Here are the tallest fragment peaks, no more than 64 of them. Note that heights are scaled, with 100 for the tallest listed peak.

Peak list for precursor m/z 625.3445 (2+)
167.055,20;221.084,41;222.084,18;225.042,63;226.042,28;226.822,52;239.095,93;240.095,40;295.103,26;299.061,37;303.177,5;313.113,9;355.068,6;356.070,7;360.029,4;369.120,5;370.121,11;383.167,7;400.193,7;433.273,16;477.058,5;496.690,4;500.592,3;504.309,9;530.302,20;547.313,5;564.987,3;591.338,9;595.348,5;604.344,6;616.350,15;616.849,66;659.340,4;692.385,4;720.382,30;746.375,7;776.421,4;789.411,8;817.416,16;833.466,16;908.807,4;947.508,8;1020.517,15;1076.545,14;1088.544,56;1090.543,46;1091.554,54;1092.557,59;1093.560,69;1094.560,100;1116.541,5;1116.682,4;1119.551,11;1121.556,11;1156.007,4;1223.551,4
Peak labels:
- 303.177: y2 +QR
- 530.302: y4 +LN
- 659.340: y5 +E
- 746.375: y6 +S
- 817.416: y7 +A
- 433.273: b1 +[TMTpro]-Q
- 504.309: b2 +A
- 591.338: b3 +S
- 720.382: b4 +E
- 833.466: b5 +L
- 947.508: b6 +N
- 400.193: y3-NH3
- 692.385: a4
Rank 1: [TMTpro]-QASELNQR
Confidence: 90%
Chemical formula: C45[13C]7H89N15[15N]2O18; Theoretical neutral mass: 1248.6747 Da; Mass error: -0.2 ppm; Cleavages seen: 6 of 7; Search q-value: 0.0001; Protein match: Probable ATP-binding protein YbiT (Bd3637, Q6MHB3); Position in protein: 264-271; Organism: Bdellovibrio bacteriovorus; Neutral mass: 1248.674 Da

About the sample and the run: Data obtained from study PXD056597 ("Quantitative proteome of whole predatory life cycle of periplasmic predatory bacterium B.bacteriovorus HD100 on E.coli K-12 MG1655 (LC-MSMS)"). Organism of origin: Bdellovibrio bacteriovorus HD100. Recorded for this sample: strain: HD100 and K-12 MG1655; material: cell pellet; genotype: wild type; medium: Ca/HEPES buffer. Digested with trypsin. Data were collected on Orbitrap Fusion Lumos.